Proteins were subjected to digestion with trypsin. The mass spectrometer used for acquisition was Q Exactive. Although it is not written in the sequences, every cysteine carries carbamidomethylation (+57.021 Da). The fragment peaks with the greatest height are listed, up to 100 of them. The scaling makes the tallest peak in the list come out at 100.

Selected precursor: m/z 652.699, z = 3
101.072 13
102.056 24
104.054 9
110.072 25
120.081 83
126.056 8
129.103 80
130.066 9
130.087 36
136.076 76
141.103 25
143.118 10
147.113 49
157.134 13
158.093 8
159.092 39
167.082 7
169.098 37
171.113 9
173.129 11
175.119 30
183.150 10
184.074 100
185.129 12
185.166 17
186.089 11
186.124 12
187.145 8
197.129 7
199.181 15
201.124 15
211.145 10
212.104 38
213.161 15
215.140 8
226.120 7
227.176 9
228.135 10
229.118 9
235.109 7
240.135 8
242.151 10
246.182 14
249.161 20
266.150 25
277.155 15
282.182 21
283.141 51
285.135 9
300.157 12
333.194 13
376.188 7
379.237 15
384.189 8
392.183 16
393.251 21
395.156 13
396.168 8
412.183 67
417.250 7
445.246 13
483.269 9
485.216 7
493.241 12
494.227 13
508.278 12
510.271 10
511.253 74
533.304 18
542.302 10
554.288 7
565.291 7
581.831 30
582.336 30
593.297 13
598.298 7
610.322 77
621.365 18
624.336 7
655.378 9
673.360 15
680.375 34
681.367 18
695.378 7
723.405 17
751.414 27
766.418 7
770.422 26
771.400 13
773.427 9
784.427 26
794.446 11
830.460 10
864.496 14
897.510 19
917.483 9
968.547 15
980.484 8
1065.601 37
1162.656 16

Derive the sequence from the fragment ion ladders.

The precursor has m/z 652.699 and charge 3+, which gives a neutral mass of 1955.075 Da.

The y ladder begins at 19.018 (water plus a proton) and is read from the C-terminus:
y1 147.113: +128.095 = K
y2 246.182: +99.069 = V
y3 393.251: +147.069 = F
y4 508.278: +115.027 = D
y5 621.365: +113.087 = L/I
y6 784.427: +163.062 = Y
y7 897.510: +113.083 = L/I
y8 968.547: +71.037 = A
y9 1065.601: +97.054 = P
y10 1162.656: +97.055 = P
Remainder from the last y ion to MH+: 793.43 = a gap of unknown composition

b fragments, read from the N-terminus, starting with one proton (1.007):
b2 212.104: +211.097 = a gap that could be N + P
b3 283.141: +71.037 = A
b4 412.183: +129.042 = E
b5 511.253: +99.070 = V
b6 610.322: +99.069 = V
b7 723.405: +113.083 = L/I
b8 794.446: +71.041 = A

The steps fix <gap 211.097>AEVVLAPPALYLDFVK, where a mass stands for residues that they leave open. L stands for leucine or isoleucine, which have the same mass.

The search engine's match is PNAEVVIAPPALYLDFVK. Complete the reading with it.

211.097 = PN (calculated 211.096)
Total: 1955.077 Da calculated, 1955.075 Da from the precursor.

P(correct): 98%
Ions assigned: 147.113 [y1]; 246.182 [y2]; 393.251 [y3]; 197.129 [y3(2+)]; 508.278 [y4]; 621.365 [y5]; 784.427 [y6]; 897.510 [y7]; 968.547 [y8]; 1065.601 [y9]; 533.304 [y9(2+)]; 1162.656 [y10]; 581.831 [y10(2+)]; 582.336 [y16(3+)]; 212.104 [b2]; 283.141 [b3]; 412.183 [b4]; 511.253 [b5]; 610.322 [b6]; 723.405 [b7]; 794.446 [b8]; 129.103 [y1-H2O]; 130.087 [y1-NH3]; 766.418 [y6-H2O]; 395.156 [b4-NH3]; 493.241 [b5-H2O]; 494.227 [b5-NH3]; 593.297 [b6-NH3]; 384.189 [a4]; 141.103 [int(AP-CO)]; 157.134 [int(IA-CO)]; 158.093 [int(NA-CO)]; 169.098 [int(AP)]; 185.129 [int(IA)]; 185.166 [int(VI-CO)]; 186.089 [int(NA)]; 201.124 [int(EV-CO)]; 213.161 [int(VI)]; 229.118 [int(EV)]; 249.161 [int(LY-CO)]; 266.150 [int(APP)]; 277.155 [int(LY)]; 282.182 [int(IAP)]; 300.157 [int(AEV)]; 376.188 [int(LDF)]; 379.237 [int(IAPP)]; 392.183 [int(YLD)]; 445.246 [int(PALY)]; 542.302 [int(PPALY)]; 673.360 [int(PALYLD)]; 102.056 [immonium E]; 120.081 [immonium F]; 136.076 [immonium Y]